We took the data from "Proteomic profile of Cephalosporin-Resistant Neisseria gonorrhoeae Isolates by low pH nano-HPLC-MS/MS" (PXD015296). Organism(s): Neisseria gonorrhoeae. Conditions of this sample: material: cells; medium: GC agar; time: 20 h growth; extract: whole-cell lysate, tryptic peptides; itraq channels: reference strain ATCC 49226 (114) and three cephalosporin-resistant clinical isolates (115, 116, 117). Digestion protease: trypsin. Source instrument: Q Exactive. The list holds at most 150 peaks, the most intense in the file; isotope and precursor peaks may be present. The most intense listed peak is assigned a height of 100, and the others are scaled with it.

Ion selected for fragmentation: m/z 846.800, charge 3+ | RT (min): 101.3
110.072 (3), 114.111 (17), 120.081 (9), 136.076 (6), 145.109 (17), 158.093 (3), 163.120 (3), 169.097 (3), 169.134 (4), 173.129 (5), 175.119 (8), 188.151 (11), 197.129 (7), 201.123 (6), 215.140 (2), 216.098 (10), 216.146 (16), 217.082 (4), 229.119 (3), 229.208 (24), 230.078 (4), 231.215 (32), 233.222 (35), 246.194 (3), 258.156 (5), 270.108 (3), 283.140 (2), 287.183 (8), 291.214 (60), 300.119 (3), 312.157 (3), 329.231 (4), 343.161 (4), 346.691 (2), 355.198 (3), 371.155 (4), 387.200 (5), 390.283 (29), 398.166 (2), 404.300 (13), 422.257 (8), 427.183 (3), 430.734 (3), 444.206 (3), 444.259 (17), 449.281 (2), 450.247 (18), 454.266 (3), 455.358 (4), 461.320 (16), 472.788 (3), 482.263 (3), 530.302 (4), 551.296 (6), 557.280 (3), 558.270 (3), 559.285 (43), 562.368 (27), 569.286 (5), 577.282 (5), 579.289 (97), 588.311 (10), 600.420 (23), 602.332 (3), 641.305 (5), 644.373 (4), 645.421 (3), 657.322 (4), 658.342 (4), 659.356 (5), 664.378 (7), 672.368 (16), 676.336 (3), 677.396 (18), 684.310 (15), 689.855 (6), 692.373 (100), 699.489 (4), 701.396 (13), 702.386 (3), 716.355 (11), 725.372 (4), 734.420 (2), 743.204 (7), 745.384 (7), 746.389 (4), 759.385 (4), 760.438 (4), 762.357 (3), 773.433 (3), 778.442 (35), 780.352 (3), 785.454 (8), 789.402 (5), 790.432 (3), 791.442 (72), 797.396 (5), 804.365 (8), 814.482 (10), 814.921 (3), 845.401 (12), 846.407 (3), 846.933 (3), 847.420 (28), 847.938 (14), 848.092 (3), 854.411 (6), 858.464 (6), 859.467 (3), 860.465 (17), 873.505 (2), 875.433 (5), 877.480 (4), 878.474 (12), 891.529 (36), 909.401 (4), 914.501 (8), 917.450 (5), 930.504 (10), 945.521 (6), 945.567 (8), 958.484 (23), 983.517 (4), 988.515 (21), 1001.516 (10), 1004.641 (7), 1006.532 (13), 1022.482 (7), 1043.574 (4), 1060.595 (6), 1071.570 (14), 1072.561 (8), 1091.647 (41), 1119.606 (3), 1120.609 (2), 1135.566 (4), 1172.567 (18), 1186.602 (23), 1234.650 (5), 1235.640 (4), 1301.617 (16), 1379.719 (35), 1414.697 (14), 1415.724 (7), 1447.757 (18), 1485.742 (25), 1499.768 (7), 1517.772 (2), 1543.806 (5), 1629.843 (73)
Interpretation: (itraq4)-AAYEIVSQLDNVSILTDTAVK(itraq4) (99%)
Mods: an iTRAQ 4-plex tag on the N-terminus and an iTRAQ 4-plex tag on K21
Calculated mass: 2537.3832 Da
Explained intensity: 46%
Bonds covered: 18 of 20
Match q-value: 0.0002
Measured neutral mass: 2537.378 Da
Residues whose order the peaks leave open: N11-V12, S13-I14
Matched peaks: 114.111 [reporter ion]; 136.076 [Y immonium]; 145.109 [intact tag]; 173.129 [int(SI-CO)]; 188.151 [a1]; 197.129 [int(LT-H2O)]; 201.123 [int(SI)]; 215.140 [int(LT)]; 216.098 [int(SQ)]; 216.146 [b1]; 217.082 [int(TD)]; 229.119 [int(LD)]; 230.078 [int(DN)]; 287.183 [b2]; 291.214 [y1]; 343.161 [int(LDN)]; 390.283 [y2]; 444.206 [int(SQLD)]; 450.247 [b3]; 461.320 [y3]; 551.296 [a4]; 562.368 [y4]; 579.289 [b4]; 644.373 [y11-NH3++]; 664.378 [a5]; 677.396 [y5]; 692.373 [b5]; 760.438 [y6-H2O]; 773.433 [b6-H2O]; 778.442 [y6]; 791.442 [b6]; 860.465 [b7-H2O]; 878.474 [b7]; 891.529 [y7]; 988.515 [b8-H2O]; 1006.532 [b8]; 1091.647 [y9]; 1119.606 [b9]; 1120.609 [b9 isotope]; 1234.650 [b10]; 1447.757 [b12]; 1517.772 [b13-NH3]